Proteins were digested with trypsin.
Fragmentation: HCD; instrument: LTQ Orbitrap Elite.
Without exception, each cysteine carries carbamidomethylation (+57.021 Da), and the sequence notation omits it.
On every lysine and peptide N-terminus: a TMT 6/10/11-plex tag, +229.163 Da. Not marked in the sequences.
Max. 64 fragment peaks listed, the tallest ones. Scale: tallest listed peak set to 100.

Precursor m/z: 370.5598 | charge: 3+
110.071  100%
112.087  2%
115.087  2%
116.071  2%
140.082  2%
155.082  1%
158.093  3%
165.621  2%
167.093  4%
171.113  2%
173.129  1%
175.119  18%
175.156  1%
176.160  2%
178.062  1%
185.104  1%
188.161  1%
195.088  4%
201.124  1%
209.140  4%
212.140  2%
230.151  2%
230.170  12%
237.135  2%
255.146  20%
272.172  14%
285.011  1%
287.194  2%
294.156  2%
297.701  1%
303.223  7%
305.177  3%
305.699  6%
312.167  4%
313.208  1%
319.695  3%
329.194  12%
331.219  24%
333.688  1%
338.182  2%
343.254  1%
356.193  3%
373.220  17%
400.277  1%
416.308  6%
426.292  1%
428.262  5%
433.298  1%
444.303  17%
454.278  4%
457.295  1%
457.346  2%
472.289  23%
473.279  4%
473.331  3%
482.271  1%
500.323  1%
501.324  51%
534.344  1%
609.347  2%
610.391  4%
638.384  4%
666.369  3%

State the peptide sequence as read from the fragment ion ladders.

The neutral mass calculated from the precursor m/z 370.5598 and charge 3+ is 1108.658 Da.

Here is the y series, read from the C-terminus and starting from water plus a proton (19.018):
y1 175.119: +156.101 = R
y2 272.172: +97.053 = P
y3 373.220: +101.048 = T
y4 472.289: +99.069 = V
y5 609.347: +137.058 = H
y6 666.369: +57.022 = G
MH+ - last y ion: 443.30 = a gap that could be L/I + T, after taking off the terminal +229.16

Reading from the N-terminal end, the b series starts at a proton (1.007):
b1 331.219: +330.212 = T with the terminal +229.16
b2 444.303: +113.084 = L/I
b3 501.324: +57.021 = G
b4 638.384: +137.060 = H

The matching peptide is TLGHVTPR; 1108.656 Da is its calculated mass. These steps cannot tell L from I.

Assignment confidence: almost certain, 99%
Peak identities: y1 = 175.119; y2 = 272.172; y3 = 373.220; y4 = 472.289; y5 = 609.347; y5 2+ = 305.177; y6 = 666.369; y6 2+ = 333.688; b1 = 331.219; b2 = 444.303; b3 = 501.324; b4 = 638.384; b4 2+ = 319.695; y1-NH3 = 158.093; y2-NH3 = 255.146; y3-NH3 = 356.193; y4-H2O = 454.278; b2-H2O = 426.292; a1 = 303.223; a2 = 416.308; a3 = 473.331; a4 = 610.391; int. GH-CO = 167.093; int. LG = 171.113; int. VT-CO = 173.129; int. GH = 195.088; int. VT = 201.124; int. HV-CO = 209.140; int. HV = 237.135; int. GHV = 294.156; int. HVT = 338.182; imm H = 110.071; imm R-NH3 = 112.087; intact tag = 230.170